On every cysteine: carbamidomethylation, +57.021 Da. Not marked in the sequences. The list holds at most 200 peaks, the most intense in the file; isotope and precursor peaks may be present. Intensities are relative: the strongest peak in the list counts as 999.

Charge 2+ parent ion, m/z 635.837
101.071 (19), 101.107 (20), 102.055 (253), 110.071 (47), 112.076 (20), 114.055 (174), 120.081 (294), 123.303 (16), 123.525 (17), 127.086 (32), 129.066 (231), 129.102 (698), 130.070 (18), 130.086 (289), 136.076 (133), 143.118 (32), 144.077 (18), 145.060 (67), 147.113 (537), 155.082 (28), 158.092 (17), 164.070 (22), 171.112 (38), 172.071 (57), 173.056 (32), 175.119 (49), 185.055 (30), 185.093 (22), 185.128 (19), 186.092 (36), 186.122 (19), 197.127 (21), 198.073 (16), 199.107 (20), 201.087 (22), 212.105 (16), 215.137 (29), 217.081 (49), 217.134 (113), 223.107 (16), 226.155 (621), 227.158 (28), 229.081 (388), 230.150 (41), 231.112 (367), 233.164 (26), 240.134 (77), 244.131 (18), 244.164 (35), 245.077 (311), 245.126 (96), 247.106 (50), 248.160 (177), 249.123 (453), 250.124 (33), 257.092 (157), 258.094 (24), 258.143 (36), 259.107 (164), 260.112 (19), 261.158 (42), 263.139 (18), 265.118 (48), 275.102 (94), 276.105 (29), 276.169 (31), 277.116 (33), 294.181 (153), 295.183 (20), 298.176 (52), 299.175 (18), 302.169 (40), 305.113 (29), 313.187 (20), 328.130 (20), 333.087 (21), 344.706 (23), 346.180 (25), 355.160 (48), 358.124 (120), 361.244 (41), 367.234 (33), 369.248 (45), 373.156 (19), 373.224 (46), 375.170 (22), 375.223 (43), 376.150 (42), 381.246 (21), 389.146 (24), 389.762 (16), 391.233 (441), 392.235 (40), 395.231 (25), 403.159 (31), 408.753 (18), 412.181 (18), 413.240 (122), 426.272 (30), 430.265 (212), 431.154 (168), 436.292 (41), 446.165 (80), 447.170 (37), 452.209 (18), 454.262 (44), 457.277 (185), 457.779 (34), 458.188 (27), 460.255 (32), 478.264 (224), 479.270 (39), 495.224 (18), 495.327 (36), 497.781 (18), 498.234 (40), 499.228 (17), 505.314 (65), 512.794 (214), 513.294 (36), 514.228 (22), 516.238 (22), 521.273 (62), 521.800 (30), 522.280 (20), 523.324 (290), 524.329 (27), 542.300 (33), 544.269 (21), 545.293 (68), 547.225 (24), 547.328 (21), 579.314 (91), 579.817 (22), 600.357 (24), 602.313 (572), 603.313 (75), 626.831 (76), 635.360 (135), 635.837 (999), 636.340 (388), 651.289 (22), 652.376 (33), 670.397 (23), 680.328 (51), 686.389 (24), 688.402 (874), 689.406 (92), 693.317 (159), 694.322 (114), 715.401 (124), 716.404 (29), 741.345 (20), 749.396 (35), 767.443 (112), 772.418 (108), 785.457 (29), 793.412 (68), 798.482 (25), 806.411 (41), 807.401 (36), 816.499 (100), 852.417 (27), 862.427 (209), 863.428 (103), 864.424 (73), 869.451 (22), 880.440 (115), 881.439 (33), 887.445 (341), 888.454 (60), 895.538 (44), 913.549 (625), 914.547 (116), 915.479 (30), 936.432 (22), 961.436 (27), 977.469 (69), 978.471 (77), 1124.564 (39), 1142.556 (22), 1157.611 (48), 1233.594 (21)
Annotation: 147.113 -> y1; 294.181 -> y2; 391.233 -> y3; 478.264 -> y4; 688.402 -> y6; 344.706 -> y6²⁺; 816.499 -> y7; 408.753 -> y7²⁺; 913.549 -> y8; 457.277 -> y8²⁺; 521.800 -> y9²⁺; 1157.611 -> y10; 579.314 -> y10²⁺; 114.055 -> b1; 229.081 -> b2; 358.124 -> b3; 680.328 -> b6; 793.412 -> b7; 880.440 -> b8; 1124.564 -> b10; 129.102 -> y1-H2O; 130.086 -> y1-NH3; 276.169 -> y2-H2O; 373.224 -> y3-H2O; 460.255 -> y4-H2O; 670.397 -> y6-H2O; 798.482 -> y7-H2O; 895.538 -> y8-H2O; 512.794 -> y9-H2O²⁺; 862.427 -> b8-H2O; 201.087 -> a2; 626.831 -> precursor-H2O²⁺; 635.837 -> precursor²⁺; 298.176 -> int(PIS); 395.231 -> int(PISP); 426.272 -> int(KPIS); 436.292 -> int(PKPI); 523.324 -> int(PKPIS); 542.300 -> int(PISPF); 101.107 -> imm. K; 102.055 -> imm. E; 120.081 -> imm. F; 295.183 -> y2 isotope; 392.235 -> y3 isotope; 457.779 -> y8²⁺ isotope; 479.270 -> y4 isotope; 513.294 -> y9-H2O²⁺ isotope; 524.329 -> int(PKPIS) isotope; 579.817 -> y10²⁺ isotope; 636.340 -> precursor²⁺ isotope; 689.406 -> y6 isotope; 863.428 -> b8-H2O isotope; 864.424 -> b8-H2O 2nd isotope; 881.439 -> b8 isotope; 914.547 -> y8 isotope
Candidate: (ac)-ADEPKPISPFK, probability 0.99
Backbone bonds with an ion: 10 of 10; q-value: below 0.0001; Source protein: Mitochondrial carnitine/acylcarnitine carrier protein (Slc25a20, Q9Z2Z6); Location: 2-12; Measured neutral mass: 1269.659 Da

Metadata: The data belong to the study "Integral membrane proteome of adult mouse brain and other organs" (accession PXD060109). The sample was obtained from Mus musculus. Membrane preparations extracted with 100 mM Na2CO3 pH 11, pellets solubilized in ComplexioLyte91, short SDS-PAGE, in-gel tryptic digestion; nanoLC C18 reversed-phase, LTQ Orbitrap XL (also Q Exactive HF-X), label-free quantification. Digest: trypsin.